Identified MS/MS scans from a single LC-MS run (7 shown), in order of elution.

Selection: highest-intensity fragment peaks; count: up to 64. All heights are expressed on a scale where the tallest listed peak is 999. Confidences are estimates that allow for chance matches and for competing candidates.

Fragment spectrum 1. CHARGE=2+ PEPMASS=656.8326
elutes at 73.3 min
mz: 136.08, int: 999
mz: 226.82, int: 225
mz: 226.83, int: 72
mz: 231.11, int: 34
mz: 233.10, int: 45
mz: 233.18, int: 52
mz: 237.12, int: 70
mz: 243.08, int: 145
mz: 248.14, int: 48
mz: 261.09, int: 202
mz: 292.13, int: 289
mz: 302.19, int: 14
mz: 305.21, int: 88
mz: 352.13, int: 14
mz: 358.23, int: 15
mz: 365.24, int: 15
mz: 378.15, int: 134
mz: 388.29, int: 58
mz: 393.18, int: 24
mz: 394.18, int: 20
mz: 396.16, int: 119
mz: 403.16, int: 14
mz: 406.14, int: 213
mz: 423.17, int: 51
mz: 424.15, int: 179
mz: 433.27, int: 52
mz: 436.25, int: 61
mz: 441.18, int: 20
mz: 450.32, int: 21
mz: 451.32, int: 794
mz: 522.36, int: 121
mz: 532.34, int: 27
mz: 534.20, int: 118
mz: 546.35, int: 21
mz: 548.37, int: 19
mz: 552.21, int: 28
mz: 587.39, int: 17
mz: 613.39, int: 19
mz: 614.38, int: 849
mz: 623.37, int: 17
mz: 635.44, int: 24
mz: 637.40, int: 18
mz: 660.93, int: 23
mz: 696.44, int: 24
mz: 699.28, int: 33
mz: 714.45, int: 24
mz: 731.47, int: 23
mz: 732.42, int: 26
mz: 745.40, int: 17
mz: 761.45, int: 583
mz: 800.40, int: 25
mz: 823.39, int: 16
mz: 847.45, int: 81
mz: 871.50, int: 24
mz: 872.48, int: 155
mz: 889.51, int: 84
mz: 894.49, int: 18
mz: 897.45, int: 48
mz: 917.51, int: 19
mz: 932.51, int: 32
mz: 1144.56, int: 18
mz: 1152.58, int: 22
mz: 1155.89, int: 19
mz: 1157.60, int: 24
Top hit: [Acetyl]-MSYQFYK[TMTpro]
How sure: 0.99
Mass error: +0.9 ppm
Observed mass: 1311.651 Da
Order not shown by the fragments: M1-S2
Peak annotations:
m/z 451.32: y1 +K[TMTpro]
m/z 614.38: y2 +Y
m/z 761.45: y3 +F
m/z 889.51: y4 +Q
m/z 261.09: b2 +[Acetyl]-MS
m/z 424.15: b3 +Y
m/z 552.21: b4 +Q
m/z 699.28: b5 +F
m/z 871.50: y4-H2O
m/z 872.48: y4-NH3
m/z 243.08: b2-H2O
m/z 406.14: b3-H2O
m/z 534.20: b4-H2O
m/z 233.10: a2
m/z 396.16: a3
m/z 292.13: internal YQ
m/z 136.08: imm Y
m/z 305.21: tag ion

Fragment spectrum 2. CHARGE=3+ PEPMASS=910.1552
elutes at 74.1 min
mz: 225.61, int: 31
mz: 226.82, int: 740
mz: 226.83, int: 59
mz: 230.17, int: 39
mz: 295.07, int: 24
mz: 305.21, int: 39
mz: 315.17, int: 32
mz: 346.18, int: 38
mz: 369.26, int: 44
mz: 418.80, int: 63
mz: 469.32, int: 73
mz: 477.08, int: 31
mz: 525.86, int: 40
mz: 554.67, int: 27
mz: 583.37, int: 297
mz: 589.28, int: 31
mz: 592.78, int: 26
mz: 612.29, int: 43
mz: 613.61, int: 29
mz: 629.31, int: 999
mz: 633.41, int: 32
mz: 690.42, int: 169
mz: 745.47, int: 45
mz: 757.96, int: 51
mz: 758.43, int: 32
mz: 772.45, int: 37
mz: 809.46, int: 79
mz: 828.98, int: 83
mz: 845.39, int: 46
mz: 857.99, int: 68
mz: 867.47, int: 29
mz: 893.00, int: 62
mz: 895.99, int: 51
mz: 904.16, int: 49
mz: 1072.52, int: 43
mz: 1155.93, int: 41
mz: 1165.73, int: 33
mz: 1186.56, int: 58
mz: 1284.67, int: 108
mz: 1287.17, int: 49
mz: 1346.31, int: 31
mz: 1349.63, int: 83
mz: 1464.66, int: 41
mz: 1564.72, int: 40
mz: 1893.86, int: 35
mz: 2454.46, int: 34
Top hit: [TMTpro]-K[TMTpro]VTLDVDYNGAVTDPWGNR
How sure: 0.99
Mass error: -1.4 ppm
Protein's organism: Bdellovibrio bacteriovorus
Observed mass: 2727.444 Da
Order not shown by the fragments: G10-A11, T13-D14, P15-W16, G17-R19
Peak annotations:
m/z 346.18: y3 +GNR
m/z 629.31: y5 +PW
m/z 845.39: y7 +TD
m/z 1072.52: y10 +GAV
m/z 1186.56: y11 +N
m/z 1349.63: y12 +Y
m/z 1464.66: y13 +D
m/z 369.26: b1++ +[TMTpro]-K[TMTpro]
m/z 418.80: b2++ +V
m/z 469.32: b3++ +T
m/z 525.86: b4++ +L
m/z 1165.73: b5 +D
m/z 583.37: b5++
m/z 690.42: b7++ +VD
m/z 828.98: b9++ +YN
m/z 893.00: b11++ +GA
m/z 612.29: y5-NH3
m/z 904.16: precursor-H2O+++
m/z 305.21: tag ion

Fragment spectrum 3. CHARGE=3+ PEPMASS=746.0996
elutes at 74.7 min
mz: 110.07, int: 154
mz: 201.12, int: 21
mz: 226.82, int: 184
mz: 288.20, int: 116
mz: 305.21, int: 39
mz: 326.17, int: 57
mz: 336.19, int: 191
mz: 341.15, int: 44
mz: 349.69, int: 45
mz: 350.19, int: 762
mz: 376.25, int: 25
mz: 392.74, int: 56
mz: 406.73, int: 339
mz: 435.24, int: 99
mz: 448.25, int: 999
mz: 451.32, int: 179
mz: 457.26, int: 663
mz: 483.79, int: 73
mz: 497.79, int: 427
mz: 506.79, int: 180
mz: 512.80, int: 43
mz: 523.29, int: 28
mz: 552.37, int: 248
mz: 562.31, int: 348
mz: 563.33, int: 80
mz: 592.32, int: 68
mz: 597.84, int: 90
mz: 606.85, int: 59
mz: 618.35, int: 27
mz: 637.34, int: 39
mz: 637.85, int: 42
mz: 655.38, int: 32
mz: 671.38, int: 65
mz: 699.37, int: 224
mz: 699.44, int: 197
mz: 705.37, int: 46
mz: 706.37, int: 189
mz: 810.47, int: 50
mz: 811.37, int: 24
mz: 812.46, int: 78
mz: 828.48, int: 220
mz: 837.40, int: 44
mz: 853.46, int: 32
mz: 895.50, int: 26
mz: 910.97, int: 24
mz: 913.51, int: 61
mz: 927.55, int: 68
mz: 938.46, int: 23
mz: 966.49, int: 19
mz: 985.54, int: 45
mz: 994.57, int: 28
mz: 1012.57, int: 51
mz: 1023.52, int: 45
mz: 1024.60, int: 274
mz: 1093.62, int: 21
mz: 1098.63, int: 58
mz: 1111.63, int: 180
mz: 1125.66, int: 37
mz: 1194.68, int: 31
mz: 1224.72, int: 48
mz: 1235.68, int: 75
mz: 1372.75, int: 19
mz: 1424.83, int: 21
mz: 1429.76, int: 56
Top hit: [TMTpro]-GEAHITVISPVEFTK[TMTpro]
How sure: 0.99
Mass error: +0.4 ppm
Protein's organism: Bdellovibrio bacteriovorus
Observed mass: 2235.277 Da
Order not shown by the fragments: G1-A3
Peak annotations:
m/z 451.32: y1 +K[TMTpro]
m/z 552.37: y2 +T
m/z 699.44: y3 +F
m/z 828.48: y4 +E
m/z 927.55: y5 +V
m/z 1024.60: y6 +P
m/z 512.80: y6++
m/z 1111.63: y7 +S
m/z 1224.72: y8 +I
m/z 1424.83: y10 +TV
m/z 562.31: b3 +[TMTpro]-GEA
m/z 699.37: b4 +H
m/z 350.19: b4++
m/z 812.46: b5 +I
m/z 406.73: b5++
m/z 913.51: b6 +T
m/z 457.26: b6++
m/z 1012.57: b7 +V
m/z 506.79: b7++
m/z 1125.66: b8 +I
m/z 563.33: b8++
m/z 606.85: b9++ +S
m/z 655.38: b10++ +P
m/z 810.47: y4-H2O
m/z 1093.62: y7-H2O
m/z 895.50: b6-H2O
m/z 448.25: b6-H2O++
m/z 994.57: b7-H2O
m/z 497.79: b7-H2O++
m/z 1194.68: b9-H2O
m/z 597.84: b9-H2O++
m/z 671.38: a4
m/z 201.12: internal TV
m/z 326.17: internal PVE
m/z 110.07: imm H
m/z 305.21: tag ion
Apparently also in the isolation window: [TMTpro]-ASENMTPQDYIGHHLNNLQLDLR (4+, m/z 746.63): y2 288.20, b3 592.32, b4 706.37, b5 837.40, b6 938.46, y8 985.54, y9 1098.63, y10 1235.68, y11 1372.75, y12 1429.76

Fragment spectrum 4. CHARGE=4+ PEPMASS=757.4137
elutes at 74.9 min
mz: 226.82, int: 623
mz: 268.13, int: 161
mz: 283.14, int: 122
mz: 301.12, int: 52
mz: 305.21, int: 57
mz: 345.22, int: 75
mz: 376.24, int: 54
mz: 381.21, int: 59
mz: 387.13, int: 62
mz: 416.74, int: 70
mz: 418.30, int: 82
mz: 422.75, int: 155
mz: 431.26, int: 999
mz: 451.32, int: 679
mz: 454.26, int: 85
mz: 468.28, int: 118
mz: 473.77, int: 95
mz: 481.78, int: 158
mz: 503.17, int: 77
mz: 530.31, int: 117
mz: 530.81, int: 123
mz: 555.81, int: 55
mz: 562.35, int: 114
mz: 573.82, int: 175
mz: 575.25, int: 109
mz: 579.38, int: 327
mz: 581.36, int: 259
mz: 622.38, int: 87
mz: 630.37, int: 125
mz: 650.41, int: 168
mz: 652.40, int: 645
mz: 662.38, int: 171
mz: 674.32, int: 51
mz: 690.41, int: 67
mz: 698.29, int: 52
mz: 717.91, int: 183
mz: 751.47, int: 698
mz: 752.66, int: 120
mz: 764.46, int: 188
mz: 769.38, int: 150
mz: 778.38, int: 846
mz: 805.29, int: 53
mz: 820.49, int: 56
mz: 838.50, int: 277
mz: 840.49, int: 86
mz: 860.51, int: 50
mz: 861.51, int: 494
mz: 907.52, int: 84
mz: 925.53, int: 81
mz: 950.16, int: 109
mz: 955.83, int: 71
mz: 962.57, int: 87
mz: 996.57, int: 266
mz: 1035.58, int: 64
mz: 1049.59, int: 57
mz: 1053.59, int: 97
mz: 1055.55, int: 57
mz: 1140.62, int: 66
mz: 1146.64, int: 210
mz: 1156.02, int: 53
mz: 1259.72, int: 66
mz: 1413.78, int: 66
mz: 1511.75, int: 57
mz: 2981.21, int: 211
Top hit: [TMTpro]-YLAVSSQSDDNALVLPSTPGQQK[TMTpro]
How sure: 0.99
Mass error: +1.3 ppm
Protein's organism: Bdellovibrio bacteriovorus
Observed mass: 3025.626 Da
Order not shown by the fragments: D9-V14, G20-Q21
Peak annotations:
m/z 451.32: y1 +K[TMTpro]
m/z 579.38: y2 +Q
m/z 764.46: y4 +GQ
m/z 861.51: y5 +P
m/z 431.26: y5++
m/z 481.78: y6++ +T
m/z 1049.59: y7 +S
m/z 1146.64: y8 +P
m/z 573.82: y8++
m/z 1259.72: y9 +L
m/z 630.37: y9++
m/z 468.28: b1 +[TMTpro]-Y
m/z 581.36: b2 +L
m/z 652.40: b3 +A
m/z 751.47: b4 +V
m/z 838.50: b5 +S
m/z 925.53: b6 +S
m/z 1053.59: b7 +Q
m/z 1140.62: b8 +S
m/z 562.35: y2-NH3
m/z 690.41: y3-NH3
m/z 422.75: y5-NH3++
m/z 820.49: b5-H2O
m/z 907.52: b6-H2O
m/z 1035.58: b7-H2O
m/z 283.14: internal PGQ
m/z 301.12: internal DNA
m/z 305.21: tag ion

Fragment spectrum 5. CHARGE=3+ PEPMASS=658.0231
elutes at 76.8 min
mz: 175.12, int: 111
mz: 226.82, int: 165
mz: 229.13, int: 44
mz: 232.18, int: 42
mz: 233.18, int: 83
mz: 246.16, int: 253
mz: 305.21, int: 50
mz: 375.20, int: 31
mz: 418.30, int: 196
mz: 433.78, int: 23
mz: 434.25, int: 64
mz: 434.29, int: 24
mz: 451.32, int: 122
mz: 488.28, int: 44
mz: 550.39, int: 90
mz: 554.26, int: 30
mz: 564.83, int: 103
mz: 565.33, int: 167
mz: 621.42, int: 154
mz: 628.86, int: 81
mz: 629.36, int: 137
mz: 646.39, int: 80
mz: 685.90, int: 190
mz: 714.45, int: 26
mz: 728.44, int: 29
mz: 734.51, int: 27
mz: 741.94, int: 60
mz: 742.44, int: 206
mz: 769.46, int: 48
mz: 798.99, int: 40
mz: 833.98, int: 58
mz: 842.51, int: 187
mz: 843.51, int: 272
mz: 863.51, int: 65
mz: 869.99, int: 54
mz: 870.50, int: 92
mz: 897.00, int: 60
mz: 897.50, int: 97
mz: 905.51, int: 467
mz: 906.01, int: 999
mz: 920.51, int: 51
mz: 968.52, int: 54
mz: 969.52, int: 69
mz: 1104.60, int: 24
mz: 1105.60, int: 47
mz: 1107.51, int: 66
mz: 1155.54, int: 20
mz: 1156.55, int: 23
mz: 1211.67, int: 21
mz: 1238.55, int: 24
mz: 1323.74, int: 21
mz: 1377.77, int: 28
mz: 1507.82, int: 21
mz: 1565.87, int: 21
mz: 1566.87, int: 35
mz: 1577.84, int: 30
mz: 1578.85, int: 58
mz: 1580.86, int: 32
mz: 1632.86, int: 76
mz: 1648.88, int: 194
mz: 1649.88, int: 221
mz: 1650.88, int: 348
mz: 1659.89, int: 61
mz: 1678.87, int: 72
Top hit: [TMTpro]-IPMC[Carbamidomethyl]EDGMIAVK[TMTpro]
How sure: 0.90
Mass error: -0.7 ppm
Protein's organism: Bdellovibrio bacteriovorus
Observed mass: 1971.047 Da
Order not shown by the fragments: P2-M3, C4-G7
Peak annotations:
m/z 451.32: y1 +K[TMTpro]
m/z 550.39: y2 +V
m/z 621.42: y3 +A
m/z 734.51: y4 +I
m/z 418.30: b1 +[TMTpro]-I
m/z 646.39: b3 +PM
m/z 1107.51: b7
m/z 1238.55: b8 +M
m/z 305.21: tag ion
Apparently also in the isolation window: [TMTpro]-EK[TMTpro]FDQLLLEAR (3+, m/z 657.39): y1 175.12, y2 246.16, y3 375.20, y4 488.28, y6 714.45, y7 842.51, y9 1104.60

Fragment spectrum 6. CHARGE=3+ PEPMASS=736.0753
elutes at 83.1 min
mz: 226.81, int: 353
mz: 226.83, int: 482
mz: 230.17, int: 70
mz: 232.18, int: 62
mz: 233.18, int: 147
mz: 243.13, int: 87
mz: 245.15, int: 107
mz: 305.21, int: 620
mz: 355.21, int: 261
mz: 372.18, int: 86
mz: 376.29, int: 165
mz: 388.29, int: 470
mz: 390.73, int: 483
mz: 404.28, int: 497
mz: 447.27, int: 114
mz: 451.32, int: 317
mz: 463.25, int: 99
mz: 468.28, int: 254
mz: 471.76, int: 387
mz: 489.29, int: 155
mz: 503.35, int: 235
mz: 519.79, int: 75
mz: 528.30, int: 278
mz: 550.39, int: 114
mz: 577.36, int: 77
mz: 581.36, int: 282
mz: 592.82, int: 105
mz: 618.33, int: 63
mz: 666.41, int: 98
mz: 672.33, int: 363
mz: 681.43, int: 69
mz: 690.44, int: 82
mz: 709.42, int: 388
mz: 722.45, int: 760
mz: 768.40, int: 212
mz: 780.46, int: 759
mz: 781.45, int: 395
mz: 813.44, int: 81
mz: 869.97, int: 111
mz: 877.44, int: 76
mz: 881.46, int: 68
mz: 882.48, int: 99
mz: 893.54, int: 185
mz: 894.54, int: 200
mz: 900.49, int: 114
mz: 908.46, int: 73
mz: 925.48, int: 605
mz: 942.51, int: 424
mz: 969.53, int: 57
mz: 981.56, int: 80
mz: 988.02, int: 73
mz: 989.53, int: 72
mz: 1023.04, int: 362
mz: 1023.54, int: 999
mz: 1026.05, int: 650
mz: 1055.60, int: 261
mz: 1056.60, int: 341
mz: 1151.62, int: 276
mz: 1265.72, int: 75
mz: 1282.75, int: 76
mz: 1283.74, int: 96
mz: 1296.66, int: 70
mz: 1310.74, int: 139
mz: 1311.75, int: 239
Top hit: [TMTpro]-YLQALEELPLNEGTRR
How sure: 0.99
Mass error: -1.7 ppm
Protein's organism: Bdellovibrio bacteriovorus
Observed mass: 2205.204 Da
Order not shown by the fragments: P9-N11, G13-R16
Peak annotations:
m/z 489.29: y4
m/z 245.15: y4++
m/z 618.33: y5 +E
m/z 942.51: y8 +PLN
m/z 471.76: y8++
m/z 1055.60: y9 +L
m/z 528.30: y9++
m/z 592.82: y10++ +E
m/z 813.44: y14++
m/z 869.97: y15++ +L
m/z 468.28: b1 +[TMTpro]-Y
m/z 581.36: b2 +L
m/z 709.42: b3 +Q
m/z 780.46: b4 +A
m/z 893.54: b5 +L
m/z 1151.62: b7 +EE
m/z 925.48: y8-NH3
m/z 463.25: y8-NH3++
m/z 519.79: y9-NH3++
m/z 1296.66: y11-NH3
m/z 681.43: a3
m/z 372.18: internal LEE
m/z 305.21: tag ion
m/z 894.54: b5 iso1
m/z 1056.60: y9 iso1

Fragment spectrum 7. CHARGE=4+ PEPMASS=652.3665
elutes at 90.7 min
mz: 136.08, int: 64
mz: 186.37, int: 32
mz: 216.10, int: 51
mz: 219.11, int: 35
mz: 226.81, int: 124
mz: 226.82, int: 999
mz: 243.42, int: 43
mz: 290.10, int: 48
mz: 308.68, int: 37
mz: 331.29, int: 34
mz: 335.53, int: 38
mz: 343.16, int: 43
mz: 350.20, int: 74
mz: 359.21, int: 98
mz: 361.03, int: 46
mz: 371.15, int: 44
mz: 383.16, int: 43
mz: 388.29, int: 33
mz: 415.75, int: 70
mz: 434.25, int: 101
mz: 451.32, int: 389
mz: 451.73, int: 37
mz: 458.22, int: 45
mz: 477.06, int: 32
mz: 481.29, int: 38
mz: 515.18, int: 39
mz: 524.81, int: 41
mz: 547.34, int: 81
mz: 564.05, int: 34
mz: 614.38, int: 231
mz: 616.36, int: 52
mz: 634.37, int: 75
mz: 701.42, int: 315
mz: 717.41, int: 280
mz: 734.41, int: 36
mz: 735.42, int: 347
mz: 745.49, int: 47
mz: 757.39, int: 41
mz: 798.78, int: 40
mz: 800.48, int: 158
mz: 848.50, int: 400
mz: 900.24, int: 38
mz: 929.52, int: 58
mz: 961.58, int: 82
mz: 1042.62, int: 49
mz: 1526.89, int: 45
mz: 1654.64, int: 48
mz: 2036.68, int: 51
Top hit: [TMTpro]-EISTLISDSVSQIEVSYK[TMTpro]
How sure: 0.99
Mass error: +0.8 ppm
Protein's organism: Bdellovibrio bacteriovorus
Observed mass: 2605.437 Da
Order not shown by the fragments: S7-I13
Peak annotations:
m/z 451.32: y1 +K[TMTpro]
m/z 614.38: y2 +Y
m/z 701.42: y3 +S
m/z 800.48: y4 +V
m/z 929.52: y5 +E
m/z 434.25: b1 +[TMTpro]-E
m/z 547.34: b2 +I
m/z 634.37: b3 +S
m/z 735.42: b4 +T
m/z 848.50: b5 +L
m/z 961.58: b6 +I
m/z 616.36: b3-H2O
m/z 717.41: b4-H2O
m/z 216.10: internal SQ
m/z 290.10: internal SDS
m/z 458.22: internal SQIE
m/z 136.08: imm Y

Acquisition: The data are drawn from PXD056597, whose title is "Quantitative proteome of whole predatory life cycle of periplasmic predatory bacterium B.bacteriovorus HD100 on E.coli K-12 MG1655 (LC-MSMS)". Origin (species): Bdellovibrio bacteriovorus HD100. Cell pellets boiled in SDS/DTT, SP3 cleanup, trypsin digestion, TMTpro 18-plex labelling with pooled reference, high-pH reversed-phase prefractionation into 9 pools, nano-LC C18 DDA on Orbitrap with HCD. Recorded for this sample: strain: HD100 and K-12 MG1655; material: cell pellet; genotype: wild type; medium: Ca/HEPES buffer. Peptides were produced with trypsin as the protease. Instrument | Orbitrap Fusion Lumos.